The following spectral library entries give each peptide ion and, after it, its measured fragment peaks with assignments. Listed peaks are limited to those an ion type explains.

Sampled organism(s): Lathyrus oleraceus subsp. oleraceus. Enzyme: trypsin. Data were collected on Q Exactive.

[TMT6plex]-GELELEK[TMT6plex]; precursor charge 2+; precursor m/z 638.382
230.170;603 = tag ion
259.197;48 = a1
287.192;128 = b1
376.275;287 = y1
388.239;220 = a2
416.234;359 = b2
501.323;88 = a3
505.319;152 = y2
529.319;180 = b3
618.402;191 = y3
629.378;21 = prec-H2O++
630.366;155 = a4
658.361;586 = b4
729.437;22 = y4-H2O
743.450;64 = a5
747.446;116 = y4
771.445;224 = b5
860.528;79 = y5
872.492;65 = a6
900.489;186 = b6
989.577;25 = y6
1275.757;999 = prec
Assignment confidence: confident, 99%

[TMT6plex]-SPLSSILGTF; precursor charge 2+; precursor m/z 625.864
120.081;273 = imm. F
159.076;139 = internal-GT
166.086;244 = y1
171.113;39 = internal-LG
183.149;34 = internal-PL-CO
211.144;41 = internal-PL
230.170;284 = tag ion
249.123;108 = y2-H2O
267.133;103 = y2
272.161;27 = internal-LGT
289.207;111 = a1
298.176;30 = internal-PLS
306.144;315 = y3-H2O
317.202;378 = b1
414.254;44 = b2
499.344;125 = a3
527.339;154 = b3
586.377;76 = a4
596.360;229 = b4-H2O
614.370;373 = b4
673.408;246 = a5
683.392;820 = b5-H2O
701.402;999 = b5
786.492;208 = a6
796.475;93 = b6-H2O
814.487;344 = b6
927.574;94 = b7
Assignment confidence: confident, 99%

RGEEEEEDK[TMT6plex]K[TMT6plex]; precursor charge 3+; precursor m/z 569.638
112.087;96 = imm. R-NH3
197.103;70 = b2-NH3
230.170;826 = tag ion
315.177;73 = a3
326.146;77 = b3-NH3
343.172;104 = b3
376.275;172 = y1
444.220;65 = a4
455.189;90 = b4-NH3
472.215;89 = b4
489.304;54 = y4++
601.257;107 = b5
618.350;57 = y6++
702.306;91 = a6
730.301;92 = b6
733.533;359 = y2
859.339;121 = b7
957.345;355 = b8-NH3
974.369;647 = b8
1106.651;106 = y5
1706.892;999 = prec
Assignment confidence: confident, 99%

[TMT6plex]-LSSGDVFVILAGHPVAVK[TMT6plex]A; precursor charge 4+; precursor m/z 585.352
110.072;501 = imm. H
120.081;999 = imm. F
230.170;370 = tag ion
266.125;222 = internal-AGH
268.165;142 = internal-PVA
343.254;77 = b1
379.208;155 = internal-LAGH
430.285;48 = b2
447.313;239 = y2
546.381;495 = y3
617.422;194 = y4
689.366;848 = b5
716.487;74 = y5
788.434;428 = b6
813.540;471 = y6
907.510;48 = a7
935.501;233 = b7
1007.611;56 = y8
1034.571;49 = b8
1078.654;43 = y9
Assignment confidence: confident, 99%

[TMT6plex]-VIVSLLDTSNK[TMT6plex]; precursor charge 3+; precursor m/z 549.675
161.092;26 = internal-TS-CO
171.076;54 = internal-TS-H2O
173.128;49 = internal-SL-CO
189.087;55 = internal-TS
199.071;31 = internal-DT-H2O
201.123;48 = internal-SL
217.082;42 = internal-DT
229.118;51 = internal-LD
230.170;800 = tag ion
301.243;197 = a1
329.238;512 = b1
376.275;371 = y1
414.327;59 = a2
442.322;569 = b2
473.292;105 = y2-NH3
490.319;386 = y2
513.396;59 = a3
541.391;509 = b3
559.340;18 = y3-H2O
560.325;19 = y3-NH3
577.350;349 = y3
600.427;69 = a4
610.412;759 = b4-H2O
628.423;999 = b4
678.399;132 = y4
713.511;95 = a5
723.497;254 = b5-H2O
741.507;305 = b5
775.416;49 = y5-H2O
793.425;164 = y5
854.591;28 = b6
969.617;49 = b7
Assignment confidence: confident, 99%